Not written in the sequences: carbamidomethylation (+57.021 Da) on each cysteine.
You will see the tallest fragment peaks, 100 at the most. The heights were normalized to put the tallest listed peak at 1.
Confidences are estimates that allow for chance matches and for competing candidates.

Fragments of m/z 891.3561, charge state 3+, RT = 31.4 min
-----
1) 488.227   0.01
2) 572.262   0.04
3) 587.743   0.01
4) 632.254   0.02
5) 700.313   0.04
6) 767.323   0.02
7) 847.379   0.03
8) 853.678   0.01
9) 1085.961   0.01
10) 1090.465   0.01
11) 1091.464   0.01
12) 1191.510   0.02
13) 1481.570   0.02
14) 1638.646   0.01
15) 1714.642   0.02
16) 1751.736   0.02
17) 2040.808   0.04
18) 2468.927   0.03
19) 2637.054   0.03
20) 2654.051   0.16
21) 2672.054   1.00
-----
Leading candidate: DGSDEKECLSACETDQFQCAHGK (prob. 0.90)
Mods: only the fixed ones
Precursor error: -4.5 ppm
Cleavages seen: 10 of 22
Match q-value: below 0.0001
Neutral mass: 2671.046 Da
Order taken from the database: D1-K6, E7-C8, S10-E13, C19-H21, G22-K23
What each peak is: 2672.05 [prec] | 700.31 [y6] | 2040.81 [y17] | 572.26 [y5] | 847.38 [y7] | 2468.93 [b21] | 1191.51 [y10] | 1751.74 [y15] | 632.25 [b6] | 1481.57 [b13] | 767.32 [y13-H2O²⁺] | 587.74 [b11-H2O²⁺] | 1091.46 [y9 M+1] | 1090.47 [y9] | 1638.65 [y14] | 488.23 [y8²⁺]

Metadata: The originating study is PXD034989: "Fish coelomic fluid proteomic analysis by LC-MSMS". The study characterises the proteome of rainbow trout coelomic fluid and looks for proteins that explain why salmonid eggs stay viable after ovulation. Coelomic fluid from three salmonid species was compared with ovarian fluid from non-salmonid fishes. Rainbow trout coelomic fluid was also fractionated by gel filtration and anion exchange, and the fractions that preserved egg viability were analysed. Enzyme used for proteolysis: trypsin. Tandem mass spectra were obtained on timsTOF Pro.